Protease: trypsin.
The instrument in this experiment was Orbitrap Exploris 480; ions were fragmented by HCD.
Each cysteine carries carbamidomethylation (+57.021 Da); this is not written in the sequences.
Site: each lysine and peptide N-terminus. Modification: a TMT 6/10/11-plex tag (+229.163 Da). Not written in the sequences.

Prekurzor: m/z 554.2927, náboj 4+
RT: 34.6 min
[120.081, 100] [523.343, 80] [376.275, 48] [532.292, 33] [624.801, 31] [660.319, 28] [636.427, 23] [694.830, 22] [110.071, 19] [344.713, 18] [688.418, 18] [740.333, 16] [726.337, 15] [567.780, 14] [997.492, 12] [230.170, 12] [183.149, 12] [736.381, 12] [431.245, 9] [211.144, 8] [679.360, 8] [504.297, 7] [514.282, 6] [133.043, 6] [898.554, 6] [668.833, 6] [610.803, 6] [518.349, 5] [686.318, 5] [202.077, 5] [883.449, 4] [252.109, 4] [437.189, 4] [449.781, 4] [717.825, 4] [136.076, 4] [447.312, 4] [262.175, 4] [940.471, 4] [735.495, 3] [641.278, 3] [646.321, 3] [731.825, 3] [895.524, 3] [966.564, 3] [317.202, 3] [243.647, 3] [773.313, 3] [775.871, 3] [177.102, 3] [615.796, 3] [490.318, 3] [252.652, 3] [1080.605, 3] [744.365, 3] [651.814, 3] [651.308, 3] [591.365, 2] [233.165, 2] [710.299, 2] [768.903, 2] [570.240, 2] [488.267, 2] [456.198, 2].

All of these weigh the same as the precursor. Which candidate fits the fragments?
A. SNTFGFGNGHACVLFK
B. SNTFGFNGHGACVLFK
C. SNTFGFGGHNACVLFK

Option C: SNTFGFGGHNACVLFK. Per candidate, the matched b and y ions number 17 for A, 17 for B and 20 for C.

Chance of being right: 99%
Fragment matches: 110.071 -> imm. H | 120.081 -> imm. F | 133.043 -> imm. C(cam) | 230.170 -> tag ion | 252.109 -> int(HN) | 262.175 -> y2^2 | 317.202 -> b1 | 376.275 -> y1 | 431.245 -> b2 | 504.297 -> a3 | 514.282 -> b3-H2O | 523.343 -> y2 | 532.292 -> b3 | 567.780 -> b9^2 | 615.796 -> b10-H2O^2 | 624.801 -> b10^2 | 636.427 -> y3 | 651.308 -> b11-H2O^2 | 651.814 -> b11-H2O^2 M+1 | 660.319 -> b11^2 | 679.360 -> b4 | 731.825 -> b12-NH3^2 | 735.495 -> y4 | 736.381 -> b5 | 740.333 -> b12^2 | 883.449 -> b6 | 895.524 -> y5 | 940.471 -> b7 | 966.564 -> y6 | 997.492 -> b8 | 1080.605 -> y7